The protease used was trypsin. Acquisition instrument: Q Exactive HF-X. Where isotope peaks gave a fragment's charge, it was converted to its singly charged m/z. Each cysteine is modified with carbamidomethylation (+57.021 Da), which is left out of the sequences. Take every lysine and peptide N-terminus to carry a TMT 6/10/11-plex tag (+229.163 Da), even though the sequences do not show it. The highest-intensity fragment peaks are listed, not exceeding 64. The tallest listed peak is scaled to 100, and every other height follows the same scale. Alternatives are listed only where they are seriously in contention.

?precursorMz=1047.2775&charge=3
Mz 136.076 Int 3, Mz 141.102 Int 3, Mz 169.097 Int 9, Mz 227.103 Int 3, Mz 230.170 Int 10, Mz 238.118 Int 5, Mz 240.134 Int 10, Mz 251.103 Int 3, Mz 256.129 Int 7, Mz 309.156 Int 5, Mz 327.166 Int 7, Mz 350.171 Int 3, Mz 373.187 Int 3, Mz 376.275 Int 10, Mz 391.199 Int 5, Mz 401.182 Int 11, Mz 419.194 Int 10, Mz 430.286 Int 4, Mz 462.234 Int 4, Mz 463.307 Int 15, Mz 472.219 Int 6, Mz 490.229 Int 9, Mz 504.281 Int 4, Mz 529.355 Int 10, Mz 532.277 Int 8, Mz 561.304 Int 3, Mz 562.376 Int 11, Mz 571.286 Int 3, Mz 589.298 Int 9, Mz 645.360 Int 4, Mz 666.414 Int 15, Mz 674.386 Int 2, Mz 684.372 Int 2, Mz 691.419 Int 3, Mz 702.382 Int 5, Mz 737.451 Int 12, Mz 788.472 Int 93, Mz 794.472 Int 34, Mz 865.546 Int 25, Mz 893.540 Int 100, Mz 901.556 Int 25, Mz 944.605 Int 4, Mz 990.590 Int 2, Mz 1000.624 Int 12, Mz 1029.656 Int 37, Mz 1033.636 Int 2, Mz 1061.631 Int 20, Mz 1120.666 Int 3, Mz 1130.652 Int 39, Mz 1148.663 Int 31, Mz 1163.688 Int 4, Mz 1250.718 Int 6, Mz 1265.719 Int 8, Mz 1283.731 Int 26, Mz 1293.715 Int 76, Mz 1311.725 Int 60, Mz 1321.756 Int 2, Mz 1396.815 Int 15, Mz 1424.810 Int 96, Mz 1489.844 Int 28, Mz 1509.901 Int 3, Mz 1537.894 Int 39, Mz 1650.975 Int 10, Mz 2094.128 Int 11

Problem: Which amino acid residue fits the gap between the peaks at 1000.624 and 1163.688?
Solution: Spacing 163.064 -> tyrosine (Y), residue mass 163.063.

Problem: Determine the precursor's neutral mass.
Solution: In daltons, 3138.811, from (m/z − 1.00728) × 3.

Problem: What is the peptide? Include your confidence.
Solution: SLVHAGVPASYLLIPAASYVLPEVSK
Certainty: 0.99

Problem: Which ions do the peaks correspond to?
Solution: 376.275 (y1) | 463.307 (y2) | 562.376 (y3) | 691.419 (y4) | 788.472 (y5) | 901.556 (y6) | 1000.624 (y7) | 1163.688 (y8) | 1250.718 (y9) | 1321.756 (y10) | 1489.844 (y12) | 430.286 (b2) | 529.355 (b3) | 666.414 (b4) | 737.451 (b5) | 794.472 (b6) | 893.540 (b7) | 990.590 (b8) | 1061.631 (b9) | 1148.663 (b10) | 1311.725 (b11) | 1424.810 (b12) | 1537.894 (b13) | 1650.975 (b14) | 674.386 (y4-NH3) | 1130.652 (b10-H2O) | 1293.715 (b11-H2O) | 865.546 (a7) | 1033.636 (a9) | 1120.666 (a10) | 1283.731 (a11) | 1396.815 (a12) | 1509.901 (a13) | 141.102 (internal PA-CO) | 169.097 (internal PA) | 227.103 (internal PE) | 238.118 (internal PAS-H2O) | 240.134 (internal PAA) | 251.103 (internal SY) | 256.129 (internal PAS) | 327.166 (internal PAAS) | 350.171 (internal SYV) | 419.194 (internal PASY) | 490.229 (internal PAASY) | 532.277 (internal PASYL) | 589.298 (internal PAASYV) | 645.360 (internal PASYLL) | 136.076 (imm(Y)) | 230.170 (whole tag)

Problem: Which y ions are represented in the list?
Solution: y1, y2, y3, y4, y5, y6, y7, y8, y9, y10 and y12.